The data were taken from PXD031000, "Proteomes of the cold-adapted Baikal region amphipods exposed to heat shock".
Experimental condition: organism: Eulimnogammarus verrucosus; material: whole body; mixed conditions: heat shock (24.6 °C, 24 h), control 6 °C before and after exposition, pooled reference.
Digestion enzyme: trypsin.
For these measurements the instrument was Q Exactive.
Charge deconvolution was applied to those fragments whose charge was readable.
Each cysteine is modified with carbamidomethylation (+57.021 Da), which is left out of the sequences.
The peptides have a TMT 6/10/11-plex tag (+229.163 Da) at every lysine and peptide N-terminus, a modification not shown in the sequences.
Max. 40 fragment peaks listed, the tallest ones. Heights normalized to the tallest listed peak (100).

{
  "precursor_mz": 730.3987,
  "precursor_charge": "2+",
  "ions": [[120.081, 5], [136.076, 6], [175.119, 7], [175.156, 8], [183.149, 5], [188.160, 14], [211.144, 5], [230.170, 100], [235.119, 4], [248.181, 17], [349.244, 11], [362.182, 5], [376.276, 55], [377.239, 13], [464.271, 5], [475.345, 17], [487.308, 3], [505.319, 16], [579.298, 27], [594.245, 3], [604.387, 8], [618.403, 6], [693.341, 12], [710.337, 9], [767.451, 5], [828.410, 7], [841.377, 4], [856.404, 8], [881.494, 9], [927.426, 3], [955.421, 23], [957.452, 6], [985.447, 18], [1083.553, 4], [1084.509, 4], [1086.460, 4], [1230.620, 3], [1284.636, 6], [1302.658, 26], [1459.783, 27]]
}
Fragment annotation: [(376.276, "y_1 +K"), (475.345, "y_2 +V"), (604.387, "y_3 +E"), (767.451, "y_4 +Y"), (881.494, "y_5 +N"), (1083.553, "y_7 +SD"), (377.239, "b_1 +F"), (464.271, "b_2 +S"), (579.298, "b_3 +D"), (693.341, "b_4 +N"), (856.404, "b_5 +Y"), (985.447, "b_6 +E"), (1084.509, "b_7 +V"), (349.244, "a_1"), (828.410, "a_5"), (957.452, "a_6"), (1459.783, "prec"), (120.081, "Imm-F"), (136.076, "Imm-Y"), (230.170, "tag ion")]
Suggested sequence: FSDNYEVK
Match probability: 0.99
Modifications: only the fixed ones
Calculated mass: 1458.7760 Da
Precursor error: +4.7 ppm
Share of listed intensity explained: 67%
Bond coverage: 7 of 7
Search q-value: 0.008